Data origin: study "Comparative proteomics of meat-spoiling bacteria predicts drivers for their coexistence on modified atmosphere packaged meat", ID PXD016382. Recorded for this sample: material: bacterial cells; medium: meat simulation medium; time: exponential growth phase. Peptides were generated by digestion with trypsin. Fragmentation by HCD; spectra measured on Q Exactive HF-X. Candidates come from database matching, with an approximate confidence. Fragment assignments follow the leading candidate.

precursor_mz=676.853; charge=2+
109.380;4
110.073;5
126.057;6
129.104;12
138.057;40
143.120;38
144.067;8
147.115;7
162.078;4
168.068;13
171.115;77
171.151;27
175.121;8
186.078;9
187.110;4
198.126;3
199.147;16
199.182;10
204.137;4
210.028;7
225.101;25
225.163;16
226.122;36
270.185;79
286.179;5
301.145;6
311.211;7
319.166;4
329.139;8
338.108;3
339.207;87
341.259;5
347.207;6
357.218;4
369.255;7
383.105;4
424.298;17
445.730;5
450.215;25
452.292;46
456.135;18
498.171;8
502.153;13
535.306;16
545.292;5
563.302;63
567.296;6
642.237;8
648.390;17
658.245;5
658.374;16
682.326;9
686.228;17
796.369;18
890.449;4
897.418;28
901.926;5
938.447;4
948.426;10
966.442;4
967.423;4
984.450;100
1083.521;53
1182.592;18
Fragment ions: 175.121 y1+, 347.207 y3+, 567.296 y5+, 682.326 y6+, 796.369 y7+, 897.418 y8+, 984.450 y9+, 1083.521 y10+, 1182.592 y11+, 171.115 b2+, 270.185 b3+, 369.255 b4+, 966.442 y9-H2O+, 967.423 y9-NH3+, 143.120 a2+, 341.259 a4+, 286.179 internal-VVS
Candidate peptides:
- AVVVSTNS[Formyl]GYTAR | fairly confident
PTMs: formylation on S8
Intensity explained: 40%
Cleavages seen: 9 of 12
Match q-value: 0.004
Protein: Pyruvate kinase (pyk, A0AB35G0F5)
Taxon: Leuconostoc gelidum
Observed mass: 1351.691 Da
Order not shown by the fragments: A1-V2, G9-Y10, T11-A12